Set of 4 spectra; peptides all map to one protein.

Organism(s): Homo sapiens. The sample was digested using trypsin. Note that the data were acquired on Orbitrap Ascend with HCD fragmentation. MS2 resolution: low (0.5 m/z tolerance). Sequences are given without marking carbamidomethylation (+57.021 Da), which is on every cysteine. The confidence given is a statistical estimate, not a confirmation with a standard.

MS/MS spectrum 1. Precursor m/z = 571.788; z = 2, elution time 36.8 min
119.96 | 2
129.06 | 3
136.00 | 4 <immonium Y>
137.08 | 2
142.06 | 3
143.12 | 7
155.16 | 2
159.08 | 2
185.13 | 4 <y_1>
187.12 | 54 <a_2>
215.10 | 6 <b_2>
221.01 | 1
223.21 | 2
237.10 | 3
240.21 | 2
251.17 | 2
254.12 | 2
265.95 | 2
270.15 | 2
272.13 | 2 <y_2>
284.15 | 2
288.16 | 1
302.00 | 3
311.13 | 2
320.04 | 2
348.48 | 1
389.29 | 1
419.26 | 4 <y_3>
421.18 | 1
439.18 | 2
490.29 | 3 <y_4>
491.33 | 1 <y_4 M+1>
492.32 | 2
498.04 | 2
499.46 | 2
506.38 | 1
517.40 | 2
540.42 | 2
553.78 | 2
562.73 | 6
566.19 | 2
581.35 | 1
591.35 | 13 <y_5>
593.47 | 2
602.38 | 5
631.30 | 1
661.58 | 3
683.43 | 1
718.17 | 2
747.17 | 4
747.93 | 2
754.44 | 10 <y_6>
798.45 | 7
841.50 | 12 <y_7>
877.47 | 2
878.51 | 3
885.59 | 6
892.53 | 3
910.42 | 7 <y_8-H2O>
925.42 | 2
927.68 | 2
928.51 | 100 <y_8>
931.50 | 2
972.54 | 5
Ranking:
1. TISSYTAFSR(+10.01) - 99%

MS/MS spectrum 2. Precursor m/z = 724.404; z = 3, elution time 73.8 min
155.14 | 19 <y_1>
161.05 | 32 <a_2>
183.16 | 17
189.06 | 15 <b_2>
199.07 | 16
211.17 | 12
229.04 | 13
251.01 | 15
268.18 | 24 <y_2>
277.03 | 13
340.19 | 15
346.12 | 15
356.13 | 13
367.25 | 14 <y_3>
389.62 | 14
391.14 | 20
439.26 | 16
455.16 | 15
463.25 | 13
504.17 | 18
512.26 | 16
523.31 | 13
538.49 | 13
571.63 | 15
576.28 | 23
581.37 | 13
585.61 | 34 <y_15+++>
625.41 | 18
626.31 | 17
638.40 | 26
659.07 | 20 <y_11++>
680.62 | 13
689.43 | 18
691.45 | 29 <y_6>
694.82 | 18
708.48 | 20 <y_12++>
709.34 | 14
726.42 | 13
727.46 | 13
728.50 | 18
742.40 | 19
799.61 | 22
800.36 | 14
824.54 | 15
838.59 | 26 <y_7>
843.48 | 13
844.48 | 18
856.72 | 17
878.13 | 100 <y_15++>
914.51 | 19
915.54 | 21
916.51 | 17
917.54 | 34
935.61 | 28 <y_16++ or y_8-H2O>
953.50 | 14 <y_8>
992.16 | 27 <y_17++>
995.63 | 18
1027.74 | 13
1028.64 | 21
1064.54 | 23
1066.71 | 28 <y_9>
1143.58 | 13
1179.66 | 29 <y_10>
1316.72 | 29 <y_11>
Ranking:
1. GMLDPLEVHLLDFPNIVIK(+8.01) - 99%

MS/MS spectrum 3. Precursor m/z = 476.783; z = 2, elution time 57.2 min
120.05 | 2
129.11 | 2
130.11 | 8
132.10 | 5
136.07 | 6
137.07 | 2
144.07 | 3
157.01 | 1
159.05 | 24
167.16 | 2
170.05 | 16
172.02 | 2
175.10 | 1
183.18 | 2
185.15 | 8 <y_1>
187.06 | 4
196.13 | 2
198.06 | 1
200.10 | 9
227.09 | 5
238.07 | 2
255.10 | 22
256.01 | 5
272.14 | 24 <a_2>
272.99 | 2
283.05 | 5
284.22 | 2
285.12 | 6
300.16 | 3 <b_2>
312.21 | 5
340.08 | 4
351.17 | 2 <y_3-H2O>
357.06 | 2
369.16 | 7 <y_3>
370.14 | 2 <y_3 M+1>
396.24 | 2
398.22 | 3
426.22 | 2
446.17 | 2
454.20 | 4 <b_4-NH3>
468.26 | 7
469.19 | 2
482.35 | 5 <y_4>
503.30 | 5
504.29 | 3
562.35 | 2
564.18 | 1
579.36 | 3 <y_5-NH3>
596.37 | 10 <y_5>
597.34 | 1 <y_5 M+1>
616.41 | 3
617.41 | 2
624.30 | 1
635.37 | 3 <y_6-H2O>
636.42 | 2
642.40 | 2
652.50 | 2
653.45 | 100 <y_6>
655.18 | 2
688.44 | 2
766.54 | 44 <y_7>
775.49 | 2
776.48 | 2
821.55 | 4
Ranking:
1. WLGNLLAR(+10.01) - 99%

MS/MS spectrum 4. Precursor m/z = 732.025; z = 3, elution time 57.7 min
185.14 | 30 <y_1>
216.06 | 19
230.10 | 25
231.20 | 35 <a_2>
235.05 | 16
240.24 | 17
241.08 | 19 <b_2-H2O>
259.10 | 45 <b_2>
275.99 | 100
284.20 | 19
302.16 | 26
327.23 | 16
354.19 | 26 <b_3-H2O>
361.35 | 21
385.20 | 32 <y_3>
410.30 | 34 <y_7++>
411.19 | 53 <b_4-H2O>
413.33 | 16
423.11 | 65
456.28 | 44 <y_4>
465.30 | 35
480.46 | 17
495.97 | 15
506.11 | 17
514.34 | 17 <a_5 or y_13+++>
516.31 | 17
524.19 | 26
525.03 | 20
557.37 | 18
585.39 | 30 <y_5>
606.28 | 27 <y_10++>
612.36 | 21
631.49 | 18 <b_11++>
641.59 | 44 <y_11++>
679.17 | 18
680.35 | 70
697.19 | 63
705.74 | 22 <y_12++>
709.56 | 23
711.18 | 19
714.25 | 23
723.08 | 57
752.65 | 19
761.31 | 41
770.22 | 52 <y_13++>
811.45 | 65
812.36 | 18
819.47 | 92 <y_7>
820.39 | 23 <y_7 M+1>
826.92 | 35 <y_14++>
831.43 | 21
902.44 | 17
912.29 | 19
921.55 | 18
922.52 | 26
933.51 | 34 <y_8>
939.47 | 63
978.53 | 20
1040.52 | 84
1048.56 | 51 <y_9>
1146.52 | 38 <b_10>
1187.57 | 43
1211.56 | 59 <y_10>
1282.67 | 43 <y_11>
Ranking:
1. EELGLIEQAYDNPHEALSR(+10.01) - 99%

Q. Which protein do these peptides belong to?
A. Pre-mRNA-processing-splicing factor 8 (PRPF8, Q6P2Q9).